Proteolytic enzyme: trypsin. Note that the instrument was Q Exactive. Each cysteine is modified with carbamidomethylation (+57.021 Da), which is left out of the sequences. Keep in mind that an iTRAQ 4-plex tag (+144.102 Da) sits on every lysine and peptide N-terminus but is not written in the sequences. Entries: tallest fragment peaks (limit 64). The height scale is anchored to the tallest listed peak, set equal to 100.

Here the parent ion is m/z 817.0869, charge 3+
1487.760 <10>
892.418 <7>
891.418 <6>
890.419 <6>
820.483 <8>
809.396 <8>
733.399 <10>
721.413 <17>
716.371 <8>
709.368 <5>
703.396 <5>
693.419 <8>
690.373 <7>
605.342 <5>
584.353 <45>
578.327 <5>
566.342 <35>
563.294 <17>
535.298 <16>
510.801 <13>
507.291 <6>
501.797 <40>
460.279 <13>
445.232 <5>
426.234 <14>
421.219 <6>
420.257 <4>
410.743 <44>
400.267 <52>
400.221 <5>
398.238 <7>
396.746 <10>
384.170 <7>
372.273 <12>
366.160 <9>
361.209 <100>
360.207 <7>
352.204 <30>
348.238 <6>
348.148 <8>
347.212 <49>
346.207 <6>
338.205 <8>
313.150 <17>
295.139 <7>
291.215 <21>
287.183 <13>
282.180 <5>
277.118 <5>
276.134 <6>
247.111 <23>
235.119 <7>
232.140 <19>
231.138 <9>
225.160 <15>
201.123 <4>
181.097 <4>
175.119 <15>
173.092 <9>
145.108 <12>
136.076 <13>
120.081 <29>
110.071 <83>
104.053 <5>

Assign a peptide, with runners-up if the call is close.
AALPSHVVTMLDNFPTNLHPM 99%

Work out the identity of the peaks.
104.053 = imm(M) | 110.071 = imm(H) | 120.081 = imm(F) | 145.108 = cleaved tag | 201.123 = int(VT) | 235.119 = int(HP) | 247.111 = y2+ | 282.180 = int(ALP) | 287.183 = b2+ | 295.139 = int(PTN-H2O) | 313.150 = int(PTN) | 352.204 = b6-H2O++ | 361.209 = b6++ | 366.160 = y3-H2O+ | 372.273 = a3+ | 384.170 = y3+ | 400.267 = b3+ | 410.743 = b7++ | 421.219 = int(PSHV) | 426.234 = int(PTNL) | 460.279 = b8++ | 501.797 = b9-H2O++ | 510.801 = b9++ | 563.294 = int(PTNLH) | 566.342 = b5-H2O+ | 584.353 = b5+ | 690.373 = b12++ | 693.419 = a6+ | 703.396 = b6-H2O+ | 721.413 = b6+ | 809.396 = y7+ | 820.483 = b7+